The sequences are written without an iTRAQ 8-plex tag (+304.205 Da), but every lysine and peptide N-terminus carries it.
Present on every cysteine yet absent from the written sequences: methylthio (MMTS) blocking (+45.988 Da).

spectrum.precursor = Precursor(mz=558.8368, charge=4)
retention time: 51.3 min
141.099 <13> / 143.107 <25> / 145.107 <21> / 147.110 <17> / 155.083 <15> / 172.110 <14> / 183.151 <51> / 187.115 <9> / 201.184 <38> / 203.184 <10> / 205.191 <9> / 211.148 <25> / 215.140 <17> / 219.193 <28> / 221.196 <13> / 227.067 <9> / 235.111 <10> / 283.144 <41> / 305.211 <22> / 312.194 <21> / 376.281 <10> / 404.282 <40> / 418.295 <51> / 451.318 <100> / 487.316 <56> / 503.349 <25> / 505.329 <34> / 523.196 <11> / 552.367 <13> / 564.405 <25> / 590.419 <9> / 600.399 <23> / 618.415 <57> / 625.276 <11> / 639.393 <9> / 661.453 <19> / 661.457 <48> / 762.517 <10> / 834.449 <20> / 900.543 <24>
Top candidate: ISLPGQMAGTPITPLK [near certain]
Intensity explained: 47%
Protein: Golgi reassembly-stacking protein 2 (GORASP2, Q9H8Y8)
Position in protein: 213-228
Precursor neutral mass: 2231.318 Da
Marked peaks:
| m/z | ion |
|---|---|
| 451.318 | y1 |
| 564.405 | y2 |
| 661.453 | y3 |
| 762.517 | y4 |
| 418.295 | b1 |
| 505.329 | b2 |
| 618.415 | b3 |
| 900.543 | b6 |
| 487.316 | b2-H2O |
| 600.399 | b3-H2O |
| 590.419 | a3 |
| 215.140 | internal-IT |
| 312.194 | internal-TPI |
| 305.211 | tag ion |

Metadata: Species of origin: Homo sapiens. The sample: strain: Calu-3; material: cells. Peptides were generated by digestion with trypsin. What were the spectra measured on? TripleTOF 5600.